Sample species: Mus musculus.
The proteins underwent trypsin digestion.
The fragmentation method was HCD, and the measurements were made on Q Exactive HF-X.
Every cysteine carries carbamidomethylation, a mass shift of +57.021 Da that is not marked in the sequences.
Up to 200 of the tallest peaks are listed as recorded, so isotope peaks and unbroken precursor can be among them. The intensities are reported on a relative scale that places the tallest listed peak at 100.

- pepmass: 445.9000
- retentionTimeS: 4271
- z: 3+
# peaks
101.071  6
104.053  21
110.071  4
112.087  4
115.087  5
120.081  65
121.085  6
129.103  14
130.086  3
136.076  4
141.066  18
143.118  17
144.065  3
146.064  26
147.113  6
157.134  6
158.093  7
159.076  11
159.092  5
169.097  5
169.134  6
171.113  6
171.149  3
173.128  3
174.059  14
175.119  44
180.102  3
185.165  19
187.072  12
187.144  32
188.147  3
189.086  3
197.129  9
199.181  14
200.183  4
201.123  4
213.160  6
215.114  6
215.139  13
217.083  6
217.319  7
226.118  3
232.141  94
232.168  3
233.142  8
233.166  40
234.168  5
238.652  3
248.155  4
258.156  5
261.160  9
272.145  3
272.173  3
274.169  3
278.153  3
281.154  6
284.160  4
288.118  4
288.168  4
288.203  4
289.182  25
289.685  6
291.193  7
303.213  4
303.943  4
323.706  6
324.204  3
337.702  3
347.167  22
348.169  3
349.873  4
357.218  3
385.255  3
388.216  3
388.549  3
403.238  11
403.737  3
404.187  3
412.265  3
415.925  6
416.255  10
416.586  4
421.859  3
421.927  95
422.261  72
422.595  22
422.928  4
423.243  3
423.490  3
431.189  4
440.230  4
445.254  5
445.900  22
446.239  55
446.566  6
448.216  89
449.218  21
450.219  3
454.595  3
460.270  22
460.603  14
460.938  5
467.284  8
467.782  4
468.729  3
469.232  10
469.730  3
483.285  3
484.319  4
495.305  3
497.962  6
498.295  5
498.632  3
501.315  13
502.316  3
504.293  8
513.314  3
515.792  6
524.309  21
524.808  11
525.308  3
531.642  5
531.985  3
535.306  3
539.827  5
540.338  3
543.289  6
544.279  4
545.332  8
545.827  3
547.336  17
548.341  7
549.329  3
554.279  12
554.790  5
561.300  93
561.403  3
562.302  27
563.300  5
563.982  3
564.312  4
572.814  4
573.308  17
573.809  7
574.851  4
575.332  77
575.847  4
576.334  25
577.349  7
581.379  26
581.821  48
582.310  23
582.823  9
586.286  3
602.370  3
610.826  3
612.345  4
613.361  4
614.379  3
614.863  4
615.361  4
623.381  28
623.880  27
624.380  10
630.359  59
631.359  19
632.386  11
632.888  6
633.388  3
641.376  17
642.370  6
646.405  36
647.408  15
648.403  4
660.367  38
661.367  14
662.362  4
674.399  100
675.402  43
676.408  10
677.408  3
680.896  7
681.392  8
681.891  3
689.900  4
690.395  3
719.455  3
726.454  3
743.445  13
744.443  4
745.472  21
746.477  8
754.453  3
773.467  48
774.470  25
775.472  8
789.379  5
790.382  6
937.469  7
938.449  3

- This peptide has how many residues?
  It has 10 residues.

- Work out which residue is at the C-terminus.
  Arginine (R).

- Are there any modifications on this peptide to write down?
  Yes, specifically acetylation on the N-terminus.

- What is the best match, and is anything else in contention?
  - (+42.01)-MDNKLDVFRR: near certain

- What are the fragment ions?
  120.081,Imm-F
581.821,y9 2+
175.119,y1
146.064,a1
289.182,y4 2+
445.900,prec 3+
104.053,Imm-M
524.309,y8 2+
573.308,y9-NH3 2+
174.059,b1
524.808,y8 2+ iso1
403.238,y6 2+
467.284,y7 2+
573.809,y9-NH3 2+ iso1
158.093,y1-NH3
121.085,Imm-F iso1
289.685,y4 2+ iso1
515.792,y8-NH3 2+
349.873,y8 3+
112.087,Imm-R-NH3
467.782,y7 2+ iso1
572.814,y9-H2O 2+
388.216,y9 3+
388.549,y9 3+ iso1
403.737,y6 2+ iso1
525.308,y8 2+ iso2
Likely co-fragmented peptide: TRVFAVVITDGR (3+, m/z 445.26): y2 232.141, b2 258.156, y3 347.167, y4 448.216, b4 504.293, y5 561.300, b5 575.332, y6 660.367, b6 674.399, b7 773.467